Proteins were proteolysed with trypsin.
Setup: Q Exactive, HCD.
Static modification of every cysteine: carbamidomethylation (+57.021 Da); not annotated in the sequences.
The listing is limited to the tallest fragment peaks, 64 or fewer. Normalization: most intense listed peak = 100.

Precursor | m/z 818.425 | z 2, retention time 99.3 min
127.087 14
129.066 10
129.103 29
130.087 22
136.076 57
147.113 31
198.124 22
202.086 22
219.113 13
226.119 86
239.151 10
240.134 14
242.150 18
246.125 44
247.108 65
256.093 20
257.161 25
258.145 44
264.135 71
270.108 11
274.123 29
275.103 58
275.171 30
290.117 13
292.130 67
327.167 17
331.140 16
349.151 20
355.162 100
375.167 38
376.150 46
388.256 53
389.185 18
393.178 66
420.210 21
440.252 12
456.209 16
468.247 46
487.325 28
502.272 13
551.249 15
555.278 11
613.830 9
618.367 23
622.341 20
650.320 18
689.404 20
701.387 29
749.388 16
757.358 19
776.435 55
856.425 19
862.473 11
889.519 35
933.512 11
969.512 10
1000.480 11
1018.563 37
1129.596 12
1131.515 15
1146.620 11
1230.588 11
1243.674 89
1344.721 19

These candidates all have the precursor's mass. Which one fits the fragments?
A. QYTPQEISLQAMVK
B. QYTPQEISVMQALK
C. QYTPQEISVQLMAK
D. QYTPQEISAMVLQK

Choose D, QYTPQEISAMVLQK.

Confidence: 0.99
What each peak is:
129.103  y1-H2O
130.087  y1-NH3
136.076  imm Y
147.113  y1
198.124  internal-PQ-CO
226.119  internal-PQ
242.150  internal-LQ
257.161  y2-H2O
258.145  y2-NH3
264.135  a2
275.103  b2-NH3
275.171  y2
290.117  internal-SAM
292.130  b2
327.167  internal-TPQ
355.162  internal-PQE
375.167  b3-H2O
376.150  b3-NH3
388.256  y3
389.185  internal-SAMV
393.178  b3
456.209  internal-TPQE
468.247  internal-PQEI
487.325  y4
555.278  internal-PQEIS
613.830  y11-NH3^2
618.367  y5
622.341  y11^2
689.404  y6
776.435  y7
889.519  y8
1000.480  b9-H2O
1018.563  y9
1129.596  y10-NH3
1131.515  b10-H2O
1146.620  y10
1230.588  b11-H2O
1243.674  y11
1344.721  y12